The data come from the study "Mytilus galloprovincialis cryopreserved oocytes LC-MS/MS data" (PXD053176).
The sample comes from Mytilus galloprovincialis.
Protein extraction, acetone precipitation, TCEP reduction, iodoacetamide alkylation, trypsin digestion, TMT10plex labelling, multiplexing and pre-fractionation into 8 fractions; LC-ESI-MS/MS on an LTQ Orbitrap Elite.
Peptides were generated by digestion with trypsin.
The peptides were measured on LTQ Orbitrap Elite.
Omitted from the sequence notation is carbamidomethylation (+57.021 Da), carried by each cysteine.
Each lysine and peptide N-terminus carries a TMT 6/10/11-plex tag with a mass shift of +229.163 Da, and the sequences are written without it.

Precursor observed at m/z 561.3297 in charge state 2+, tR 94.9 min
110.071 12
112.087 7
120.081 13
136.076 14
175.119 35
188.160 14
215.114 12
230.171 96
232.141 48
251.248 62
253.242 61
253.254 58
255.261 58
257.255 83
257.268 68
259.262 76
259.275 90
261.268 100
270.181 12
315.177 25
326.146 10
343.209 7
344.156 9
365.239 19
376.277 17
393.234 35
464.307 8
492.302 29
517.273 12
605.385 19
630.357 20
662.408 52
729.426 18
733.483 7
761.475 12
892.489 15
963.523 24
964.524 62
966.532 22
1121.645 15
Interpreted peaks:
| m/z | ion |
|---|---|
| 175.119 | y1 +R |
| 232.141 | y2 +G |
| 517.273 | y5 +GVE |
| 630.357 | y6 +L |
| 729.426 | y7 +V |
| 393.234 | b1 +Y |
| 492.302 | b2 +V |
| 605.385 | b3 +L |
| 662.408 | b4 +G |
| 761.475 | b5 +V |
| 215.114 | y2-NH3 |
| 344.156 | y3-NH3 |
| 365.239 | a1 |
| 464.307 | a2 |
| 733.483 | a5 |
| 270.181 | VLG internal |
| 112.087 | Imm-R-NH3 |
| 136.076 | Imm-Y |
| 230.171 | tag ion |
First choice: YVLGVEGR
How sure: 99%
Formula: C48[13C]4H85N12[15N]O14
Calculated monoisotopic mass: 1120.6443 Da
Intensity explained: 34%
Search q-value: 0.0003
Residues whose order the peaks leave open: none